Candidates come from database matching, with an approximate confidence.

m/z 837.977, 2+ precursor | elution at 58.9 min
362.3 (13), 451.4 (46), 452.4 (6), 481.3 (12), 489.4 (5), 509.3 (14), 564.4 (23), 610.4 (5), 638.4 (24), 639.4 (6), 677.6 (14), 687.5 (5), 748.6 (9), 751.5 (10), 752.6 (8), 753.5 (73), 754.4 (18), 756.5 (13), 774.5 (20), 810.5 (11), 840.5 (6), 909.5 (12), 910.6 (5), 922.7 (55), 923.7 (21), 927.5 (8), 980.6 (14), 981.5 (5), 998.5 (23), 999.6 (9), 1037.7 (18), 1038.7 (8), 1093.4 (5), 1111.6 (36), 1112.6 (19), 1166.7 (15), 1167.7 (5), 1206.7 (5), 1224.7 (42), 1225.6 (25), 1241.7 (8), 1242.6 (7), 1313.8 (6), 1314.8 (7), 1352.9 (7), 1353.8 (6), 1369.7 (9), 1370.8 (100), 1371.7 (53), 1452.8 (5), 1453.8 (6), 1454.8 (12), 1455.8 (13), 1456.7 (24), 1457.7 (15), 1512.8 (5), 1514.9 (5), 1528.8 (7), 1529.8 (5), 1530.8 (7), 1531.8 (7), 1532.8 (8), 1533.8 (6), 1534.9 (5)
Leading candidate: (+304.21)-GFEDSSALLK(+304.21), probability 0.99
Mods: an iTRAQ 8-plex tag on the N-terminus and an iTRAQ 8-plex tag on K10
Molecular formula: C61[13C]14H123N17[15N]2O23
Share of listed intensity explained: 59%
Precursor neutral mass: 1673.939 Da
Stretches of unproven order: none
What each peak is:
ion	m/z
b1	362.3
y1	451.4
y1 isotope	452.4
a2	481.3
b2	509.3
y2	564.4
a3	610.4
b3	638.4
b3 isotope	639.4
y3	677.6
y4	748.6
b4	753.5
b4 isotope	754.4
b5	840.5
b6-H2O	909.5
b6-H2O isotope	910.6
y6	922.7
y6 isotope	923.7
b6	927.5
b7-H2O	980.6
b7	998.5
b7 isotope	999.6
y7	1037.7
y7 isotope	1038.7
b8	1111.6
b8 isotope	1112.6
y8	1166.7
y8 isotope	1167.7
b9-H2O	1206.7
b9	1224.7
b9 isotope	1225.6
y9	1313.8

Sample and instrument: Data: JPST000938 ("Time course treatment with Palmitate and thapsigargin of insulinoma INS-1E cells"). The sample material stems from Rattus rattus. Recorded for this sample: material: INS-1E insulinoma cells; strain: INS-1E. Peptides were produced with trypsin as the protease. The spectra come from LTQ Orbitrap Velos, and fragmentation was by CID. Fragment masses are of low resolution, good to about 0.5 m/z.